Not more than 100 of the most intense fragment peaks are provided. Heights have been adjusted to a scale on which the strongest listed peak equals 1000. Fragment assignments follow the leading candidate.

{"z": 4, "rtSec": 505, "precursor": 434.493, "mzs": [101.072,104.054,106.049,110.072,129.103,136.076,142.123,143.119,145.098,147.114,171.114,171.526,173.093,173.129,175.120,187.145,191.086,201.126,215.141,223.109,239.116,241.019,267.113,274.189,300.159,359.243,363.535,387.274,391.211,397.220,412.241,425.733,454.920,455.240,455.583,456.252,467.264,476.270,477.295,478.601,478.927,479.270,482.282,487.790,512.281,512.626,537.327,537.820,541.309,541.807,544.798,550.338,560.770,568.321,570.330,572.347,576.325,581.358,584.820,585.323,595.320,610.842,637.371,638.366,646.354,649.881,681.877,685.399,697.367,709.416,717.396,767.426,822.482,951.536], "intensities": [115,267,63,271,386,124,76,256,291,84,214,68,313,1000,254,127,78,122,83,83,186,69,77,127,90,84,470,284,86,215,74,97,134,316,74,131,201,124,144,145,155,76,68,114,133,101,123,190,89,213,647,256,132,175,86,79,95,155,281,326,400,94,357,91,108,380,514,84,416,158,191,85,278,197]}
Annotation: 175.120 y1; 359.243 y3; 572.347 y5; 709.416 y6; 487.790 y8^2+; 537.327 y9^2+; 610.842 y10^2+; 646.354 y11^2+; 681.877 y12^2+; 454.920 y12^3+; 717.396 y13^2+; 478.601 y13^3+; 512.281 y14^3+; 201.126 b2; 479.270 y8-NH3^2+; 649.881 y12-CH4SO^2+; 685.399 y13-CH4SO^2+; 173.129 a2; 104.054 immonium M; 110.072 immonium H
Interpretation: SITAAAM(ox)VHKHNVIAR
Reliability: 99%
Other candidates: none found
Formula: C74H127N25O21S
Matched intensity: 30%
Backbone bonds with an ion: 11 of 15
Protein match: CO dehydrogenase/acetyl-CoA synthase delta subunit (DEACI_1301, A0A8S0Y3A1)
Taxon: Acididesulfobacillus acetoxydans
Measured neutral mass: 1733.943 Da
Apparently also in the isolation window: LTHEGKSYLVR, charge 3, m/z 434.91; its peaks: 215.141 b2; 274.189 y2; 387.274 y3; 550.338 y4; 637.371 y5; 951.536 y8

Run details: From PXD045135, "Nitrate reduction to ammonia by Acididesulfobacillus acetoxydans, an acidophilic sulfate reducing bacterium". The sample analysed here came from Acididesulfobacillus acetoxydans. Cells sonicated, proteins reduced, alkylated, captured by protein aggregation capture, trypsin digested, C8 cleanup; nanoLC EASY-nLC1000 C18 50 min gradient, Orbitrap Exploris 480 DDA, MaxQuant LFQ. Sample details: strain: DSM 29876; material: cells; medium: anoxic basal medium with glycerol and yeast extract; time: mid-exponential phase; treatment: sulfate as electron acceptor (20 mM sulfate). Protease used: trypsin. The fragmentation method was HCD, and the measurements were made on Orbitrap Exploris 480.